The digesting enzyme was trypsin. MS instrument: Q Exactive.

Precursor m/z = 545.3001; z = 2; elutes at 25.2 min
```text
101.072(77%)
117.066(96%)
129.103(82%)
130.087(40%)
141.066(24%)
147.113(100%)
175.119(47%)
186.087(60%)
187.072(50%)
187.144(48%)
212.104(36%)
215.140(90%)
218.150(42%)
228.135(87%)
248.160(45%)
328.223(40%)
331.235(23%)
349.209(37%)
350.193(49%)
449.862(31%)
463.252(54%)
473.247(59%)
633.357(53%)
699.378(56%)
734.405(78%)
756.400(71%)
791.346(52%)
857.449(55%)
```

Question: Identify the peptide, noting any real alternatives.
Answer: GAVQTGINTTK
Assignment confidence: 99%

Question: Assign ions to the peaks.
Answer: 147.113 is y1, 228.135 is b3, 129.103 is y1-H2O, 734.405 is y7, 101.072 is a2, 463.252 is y4, 633.357 is y6, 248.160 is y2, 130.087 is y1-NH3, 349.209 is y3

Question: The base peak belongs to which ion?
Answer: The annotation at m/z 147.113 is y1, which stands for the last residue (K), charge 1+.

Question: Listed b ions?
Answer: b3.